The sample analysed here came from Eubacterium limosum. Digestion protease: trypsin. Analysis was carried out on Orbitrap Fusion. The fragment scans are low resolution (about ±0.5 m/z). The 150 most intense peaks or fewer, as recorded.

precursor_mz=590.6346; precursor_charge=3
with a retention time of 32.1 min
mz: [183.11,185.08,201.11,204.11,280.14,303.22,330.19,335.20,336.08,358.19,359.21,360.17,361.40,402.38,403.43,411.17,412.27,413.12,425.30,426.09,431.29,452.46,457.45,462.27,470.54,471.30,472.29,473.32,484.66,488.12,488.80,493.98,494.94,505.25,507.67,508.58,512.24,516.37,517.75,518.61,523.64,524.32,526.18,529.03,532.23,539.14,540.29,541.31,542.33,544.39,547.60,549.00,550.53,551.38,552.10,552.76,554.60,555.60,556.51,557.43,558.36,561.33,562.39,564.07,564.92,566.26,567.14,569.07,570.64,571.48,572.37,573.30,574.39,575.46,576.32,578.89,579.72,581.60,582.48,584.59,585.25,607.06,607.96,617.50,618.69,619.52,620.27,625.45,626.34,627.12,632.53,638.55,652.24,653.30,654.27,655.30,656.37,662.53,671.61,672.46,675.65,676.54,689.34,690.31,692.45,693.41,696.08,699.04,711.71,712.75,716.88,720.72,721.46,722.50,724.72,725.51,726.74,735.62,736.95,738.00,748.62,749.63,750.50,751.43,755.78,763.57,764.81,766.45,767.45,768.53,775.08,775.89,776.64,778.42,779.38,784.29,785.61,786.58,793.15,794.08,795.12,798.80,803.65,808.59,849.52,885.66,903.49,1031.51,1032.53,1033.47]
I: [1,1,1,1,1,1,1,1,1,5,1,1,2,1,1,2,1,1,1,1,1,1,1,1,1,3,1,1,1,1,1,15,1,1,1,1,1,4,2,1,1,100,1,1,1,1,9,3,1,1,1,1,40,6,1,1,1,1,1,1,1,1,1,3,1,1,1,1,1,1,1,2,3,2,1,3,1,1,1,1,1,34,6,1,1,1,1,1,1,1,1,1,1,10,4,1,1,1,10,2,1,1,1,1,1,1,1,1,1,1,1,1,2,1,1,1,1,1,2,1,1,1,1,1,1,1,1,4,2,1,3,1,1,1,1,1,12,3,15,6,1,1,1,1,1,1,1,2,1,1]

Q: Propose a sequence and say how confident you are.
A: EAPMELIHAGFGDVVGK (secure, 99%)

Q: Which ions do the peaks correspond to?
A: 574.39 (y6), 493.98 (y10^2), 550.53 (y11^2), 607.06 (y12^2), 785.61 (y15^2), 524.32 (y15^3), 540.29 (b5-H2O), 653.30 (b6-H2O), 775.08 (b15-H2O^2), 671.61 (b6 or y13^2), 541.31 (b5-H2O 13C), 575.46 (y6 13C), 654.27 (b6-H2O 13C)

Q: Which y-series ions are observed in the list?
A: y6, y10, y11, y12 and y15.

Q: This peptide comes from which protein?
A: 3-dehydroquinate synthase (B2M23_04035, A0AAC9QSI9), residues 182 to 198; the same sequence is also encoded elsewhere (other genes: 2).